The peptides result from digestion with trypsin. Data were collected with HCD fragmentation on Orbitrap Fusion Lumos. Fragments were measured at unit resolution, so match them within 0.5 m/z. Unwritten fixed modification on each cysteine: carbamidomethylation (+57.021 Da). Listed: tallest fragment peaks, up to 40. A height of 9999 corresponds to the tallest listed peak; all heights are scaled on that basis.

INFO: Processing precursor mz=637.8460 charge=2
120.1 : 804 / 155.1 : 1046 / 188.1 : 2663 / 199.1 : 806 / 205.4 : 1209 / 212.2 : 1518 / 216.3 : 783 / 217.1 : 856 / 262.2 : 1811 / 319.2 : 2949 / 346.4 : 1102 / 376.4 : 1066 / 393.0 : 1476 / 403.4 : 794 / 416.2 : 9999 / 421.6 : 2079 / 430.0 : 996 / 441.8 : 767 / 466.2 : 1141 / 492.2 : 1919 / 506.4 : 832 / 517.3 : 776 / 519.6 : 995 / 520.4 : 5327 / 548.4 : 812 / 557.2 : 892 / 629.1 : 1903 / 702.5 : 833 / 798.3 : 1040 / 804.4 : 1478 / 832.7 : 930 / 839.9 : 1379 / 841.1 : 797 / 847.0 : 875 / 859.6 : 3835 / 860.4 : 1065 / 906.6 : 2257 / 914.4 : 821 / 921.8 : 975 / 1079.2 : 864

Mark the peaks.
y4 = 416.2, b5 = 520.4, b8 = 859.6, y3 = 319.2, y1-17 = 188.1, parent-18(2+) = 629.1, y2 = 262.2, b8 M+1 = 860.4, a7 = 702.5, b4-18 = 403.4

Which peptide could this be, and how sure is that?
HLGLVPLEPGGW
Confidence in the match: very high

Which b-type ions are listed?
b5 and b8.

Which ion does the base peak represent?
That's y4 at m/z 416.2, in other words the last 4 residues (PGGW), charge 1+.

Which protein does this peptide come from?
Insulin receptor substrate 4 (IRS4, O14654, Homo sapiens), residues 360 to 371.